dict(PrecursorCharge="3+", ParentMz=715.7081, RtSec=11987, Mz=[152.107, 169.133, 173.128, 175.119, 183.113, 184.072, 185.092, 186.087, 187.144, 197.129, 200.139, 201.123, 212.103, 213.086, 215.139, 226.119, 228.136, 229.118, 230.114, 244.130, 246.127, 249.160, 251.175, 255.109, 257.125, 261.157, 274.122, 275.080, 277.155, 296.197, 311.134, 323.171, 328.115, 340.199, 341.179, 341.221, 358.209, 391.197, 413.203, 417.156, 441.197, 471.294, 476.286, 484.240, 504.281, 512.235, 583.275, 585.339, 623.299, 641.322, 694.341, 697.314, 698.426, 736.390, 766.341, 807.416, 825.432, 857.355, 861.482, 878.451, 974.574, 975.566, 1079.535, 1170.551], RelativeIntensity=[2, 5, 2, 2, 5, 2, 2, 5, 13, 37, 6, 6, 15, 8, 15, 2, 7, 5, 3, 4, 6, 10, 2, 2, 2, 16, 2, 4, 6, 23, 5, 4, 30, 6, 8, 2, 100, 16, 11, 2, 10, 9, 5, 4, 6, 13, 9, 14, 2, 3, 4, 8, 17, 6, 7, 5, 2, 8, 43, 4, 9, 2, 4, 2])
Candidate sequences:
1. LTVPDDIAANC(+57.02)IYLNIPNK isolated at M+1: good
Modifications: carbamidomethylation on C11 | Chemical formula: C95H154N24O30S | Bond coverage: 10 of 18 | Protein: N(G),N(G)-dimethylarginine dimethylaminohydrolase 1 (DDAH1, O94760) | Residues: 212-230 | Organism: Homo sapiens
Labelled peaks: 173.128 = int. TV-28, 183.113 = int. TV-18, 185.092 = int. PD-28, 186.087 = int. AN, 187.144 = a(2), 197.129 = b(2)-18, 200.139 = int. LN-28, 201.123 = int. TV, 212.103 = int. PN, 213.086 = int. PD, 215.139 = b(2), 228.136 = int. LN, 229.118 = int. DI, 244.130 = y(2)-17, 246.127 = int. C(+57.02)I-28, 249.160 = int. IY-28, 257.125 = int. AAN, 261.157 = y(2), 274.122 = int. C(+57.02)I, 275.080 = int. NC(+57.02), 277.155 = int. IY, 296.197 = b(3)-18, 328.115 = int. PDD, 340.199 = y(3)-18, 341.179 = y(3)-17, 341.221 = int. LNI, 358.209 = y(3), 391.197 = int. YLN, 413.203 = int. TVPD, 417.156 = int. AANC(+57.02), 441.197 = int. PDDI, 471.294 = y(4), 504.281 = int. IYLN, 512.235 = int. PDDIA, 583.275 = int. PDDIAA, 585.339 = y(5), 623.299 = b(6)-18, 641.322 = b(6), 698.426 = y(6), 736.390 = b(7)-18, 807.416 = b(8)-18, 825.432 = b(8), 861.482 = y(7), 878.451 = b(9)-18, 974.574 = y(8), 1170.551 = b(11)

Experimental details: The sample originates from Homo sapiens. Conditions of this sample: material: cell line; strain: OVCAR3. Digestion: trypsin. Fragmentation: HCD.